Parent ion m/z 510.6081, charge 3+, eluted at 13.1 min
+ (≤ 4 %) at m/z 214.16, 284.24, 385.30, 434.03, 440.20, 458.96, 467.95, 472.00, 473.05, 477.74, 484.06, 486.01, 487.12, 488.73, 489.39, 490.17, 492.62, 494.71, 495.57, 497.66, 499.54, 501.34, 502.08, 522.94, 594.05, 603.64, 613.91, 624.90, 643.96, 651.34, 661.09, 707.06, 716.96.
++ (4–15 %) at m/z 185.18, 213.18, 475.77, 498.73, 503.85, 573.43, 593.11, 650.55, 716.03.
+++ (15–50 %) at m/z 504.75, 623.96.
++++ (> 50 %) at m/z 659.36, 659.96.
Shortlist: {"VLATTQMQAPDARK": "99%"}
Mods: none; Formula: C64H112N20O21S; Calculated monoisotopic mass: 1528.8032 Da; Backbone bonds with an ion: 4 of 13; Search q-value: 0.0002; Precursor neutral mass: 1528.802 Da; Residues the ladder does not order: T5-K14
Labelled peaks: 659.36 y12^2; 504.75 precursor-18^3; 623.96 y11^2; 213.18 b2; 650.55 y12-18^2; 185.18 a2; 716.03 y13^2; 573.43 y10^2; 707.06 y13-18^2; 477.74 y13^3

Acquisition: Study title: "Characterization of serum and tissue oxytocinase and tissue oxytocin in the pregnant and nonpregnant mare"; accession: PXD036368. Source species: Equus caballus. The digestion used trypsin. MS/MS acquired on Orbitrap Fusion. Low-resolution MS/MS; allow 0.5 m/z on fragment masses.